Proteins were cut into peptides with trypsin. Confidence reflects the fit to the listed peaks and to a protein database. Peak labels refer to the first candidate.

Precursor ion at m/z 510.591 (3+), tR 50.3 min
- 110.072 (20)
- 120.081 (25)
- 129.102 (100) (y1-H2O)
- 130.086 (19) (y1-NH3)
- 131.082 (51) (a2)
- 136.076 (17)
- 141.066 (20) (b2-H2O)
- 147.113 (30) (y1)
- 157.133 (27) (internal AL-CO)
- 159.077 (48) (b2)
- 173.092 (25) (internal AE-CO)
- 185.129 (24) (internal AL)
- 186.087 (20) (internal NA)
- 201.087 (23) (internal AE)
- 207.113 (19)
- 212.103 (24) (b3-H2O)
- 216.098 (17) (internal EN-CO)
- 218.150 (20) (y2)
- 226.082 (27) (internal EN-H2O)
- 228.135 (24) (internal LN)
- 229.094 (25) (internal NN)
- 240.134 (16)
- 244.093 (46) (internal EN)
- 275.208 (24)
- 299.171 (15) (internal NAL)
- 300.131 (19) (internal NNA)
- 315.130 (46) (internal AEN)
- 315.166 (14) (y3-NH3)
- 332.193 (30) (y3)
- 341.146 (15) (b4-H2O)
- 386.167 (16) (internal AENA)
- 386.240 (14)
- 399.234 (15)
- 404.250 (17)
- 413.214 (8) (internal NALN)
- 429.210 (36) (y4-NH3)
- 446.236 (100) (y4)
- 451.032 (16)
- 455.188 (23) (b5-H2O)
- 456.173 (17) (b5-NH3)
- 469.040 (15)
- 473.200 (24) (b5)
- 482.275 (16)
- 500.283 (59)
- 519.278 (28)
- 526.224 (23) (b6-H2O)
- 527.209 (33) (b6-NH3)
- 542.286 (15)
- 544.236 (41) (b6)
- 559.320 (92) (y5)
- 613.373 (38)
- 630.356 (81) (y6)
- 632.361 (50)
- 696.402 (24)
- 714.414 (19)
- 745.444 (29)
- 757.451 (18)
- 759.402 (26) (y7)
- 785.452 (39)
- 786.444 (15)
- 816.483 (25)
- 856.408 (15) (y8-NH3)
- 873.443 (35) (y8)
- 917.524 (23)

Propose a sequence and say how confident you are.
1. ASAENALNEAINNAK [99%]
Probable co-eluting peptide: RIETITALLDEKK/3 at m/z 510.63, with y2 275.208, b3 399.234, y3 404.250, b4 500.283, y4 519.278, y5 632.361, b6 714.414, y6 745.444, b7 785.452, y7 816.483